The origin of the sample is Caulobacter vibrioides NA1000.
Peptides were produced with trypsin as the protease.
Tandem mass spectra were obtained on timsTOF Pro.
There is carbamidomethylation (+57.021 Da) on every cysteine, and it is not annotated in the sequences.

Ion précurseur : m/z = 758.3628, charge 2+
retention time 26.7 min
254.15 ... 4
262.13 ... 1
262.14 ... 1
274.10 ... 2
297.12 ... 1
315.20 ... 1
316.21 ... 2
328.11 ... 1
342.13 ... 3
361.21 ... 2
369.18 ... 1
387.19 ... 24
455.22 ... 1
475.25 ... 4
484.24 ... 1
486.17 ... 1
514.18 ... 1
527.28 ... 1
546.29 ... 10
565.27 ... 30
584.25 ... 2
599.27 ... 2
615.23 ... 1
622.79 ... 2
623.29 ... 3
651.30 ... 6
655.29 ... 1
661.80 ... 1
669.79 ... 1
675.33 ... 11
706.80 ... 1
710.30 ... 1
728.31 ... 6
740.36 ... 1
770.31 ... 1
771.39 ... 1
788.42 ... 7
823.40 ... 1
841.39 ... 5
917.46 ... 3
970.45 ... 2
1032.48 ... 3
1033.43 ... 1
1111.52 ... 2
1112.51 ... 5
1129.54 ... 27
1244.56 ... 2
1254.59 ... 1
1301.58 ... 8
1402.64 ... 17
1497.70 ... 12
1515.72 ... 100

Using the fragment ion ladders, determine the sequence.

Since the precursor at m/z 758.3628 has charge 2+, its neutral mass is 1514.711 Da.

From a start of water plus a proton (19.018), the y ions read from the C-terminal end:
y2 262.14: +243.12 = a gap that fits D + K, or R + S (order open)
y3 361.21: +99.07 = V
y4 475.25: +114.04 = N
y5 546.29: +71.04 = A
y6 675.33: +129.04 = E
y7 788.42: +113.09 = L/I
y8 917.46: +129.04 = E
y9 1032.48: +115.02 = D
y10 1129.54: +97.06 = P
y11 1244.56: +115.02 = D
y12 1301.58: +57.02 = G
y13 1402.64: +101.06 = T
MH+ - last y ion: 113.08 = L/I

Stepping through the b ions from the N-terminus, beginning from a proton (1.007):
b ion 387.19: +386.18 = an unread stretch
b ion 484.24: +97.05 = P
b ion 599.27: +115.03 = D
b ion 728.31: +129.04 = E
b ion 841.39: +113.08 = L/I
b ion 970.45: +129.06 = E
b ion 1254.59: +284.14 = a gap that fits F + H, or Q + R (order open)
The last b ion falls 243.12 short of MH+ minus water, which corresponds to a gap that fits D + K, or G + W, or R + S (order open)

Combined: LTGDPDELEANV[243.12 Da]. These steps give only the mass of each gap. L is written for L/I.

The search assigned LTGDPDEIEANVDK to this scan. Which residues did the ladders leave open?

243.12 = DK (calculated 243.122)
Whole peptide: calculated 1514.710 Da, measured 1514.711.

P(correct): 99%
Marked peaks: 254.15 is b3-H2O, 262.14 is y2, 274.10 is TGD internal, 328.11 is DPD internal, 342.13 is PDE internal, 361.21 is y3, 387.19 is b4, 475.25 is y4, 484.24 is b5, 546.29 is y5, 565.27 is y10 2+, 584.25 is PDEIE internal, 599.27 is b6, 622.79 is y11 2+, 651.30 is y12 2+, 655.29 is PDEIEA internal, 675.33 is y6, 710.30 is b7-H2O, 728.31 is b7, 771.39 is y7-NH3, 788.42 is y7, 841.39 is b8, 917.46 is y8, 970.45 is b9, 1032.48 is y9, 1111.52 is y10-H2O, 1112.51 is y10-NH3, 1129.54 is y10, 1244.56 is y11, 1254.59 is b12, 1301.58 is y12, 1402.64 is y13, 1515.72 is precursor